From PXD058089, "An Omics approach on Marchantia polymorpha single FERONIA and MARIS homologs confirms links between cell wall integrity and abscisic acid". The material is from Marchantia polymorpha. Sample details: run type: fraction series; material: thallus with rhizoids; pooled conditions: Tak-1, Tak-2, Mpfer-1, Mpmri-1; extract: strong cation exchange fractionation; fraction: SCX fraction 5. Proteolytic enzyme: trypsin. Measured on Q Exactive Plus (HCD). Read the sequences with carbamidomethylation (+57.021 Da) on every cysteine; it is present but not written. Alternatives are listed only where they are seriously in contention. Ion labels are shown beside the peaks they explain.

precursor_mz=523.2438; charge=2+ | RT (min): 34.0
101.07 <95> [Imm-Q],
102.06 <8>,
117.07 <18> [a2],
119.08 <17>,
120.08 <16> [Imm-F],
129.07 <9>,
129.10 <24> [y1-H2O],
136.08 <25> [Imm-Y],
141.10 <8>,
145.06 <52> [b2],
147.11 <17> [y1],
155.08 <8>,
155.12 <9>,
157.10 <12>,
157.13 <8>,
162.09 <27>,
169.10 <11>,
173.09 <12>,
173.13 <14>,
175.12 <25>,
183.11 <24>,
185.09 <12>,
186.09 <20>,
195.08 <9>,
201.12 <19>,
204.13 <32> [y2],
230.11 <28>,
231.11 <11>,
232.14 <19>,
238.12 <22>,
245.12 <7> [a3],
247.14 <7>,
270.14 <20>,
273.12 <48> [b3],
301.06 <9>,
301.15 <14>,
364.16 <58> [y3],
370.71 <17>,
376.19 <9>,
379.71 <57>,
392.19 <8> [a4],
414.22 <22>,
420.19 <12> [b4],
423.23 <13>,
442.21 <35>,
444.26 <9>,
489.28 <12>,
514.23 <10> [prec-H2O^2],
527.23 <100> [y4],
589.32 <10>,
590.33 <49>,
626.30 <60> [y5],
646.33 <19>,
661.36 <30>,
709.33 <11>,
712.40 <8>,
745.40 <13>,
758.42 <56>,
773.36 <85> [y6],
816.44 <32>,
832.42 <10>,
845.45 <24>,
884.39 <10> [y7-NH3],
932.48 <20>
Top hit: SGQFVYCGK, probability 0.99
PTMs: only the fixed ones
Molecular formula: C46H68N12O14S
Error: +3.0 ppm
Backbone bonds with an ion: 7 of 8
Source protein: Ribosomal protein L2 C-terminal domain-containing protein (AXG93_3114s1150, A0A176WA27)
Termini: one end was not made by the enzyme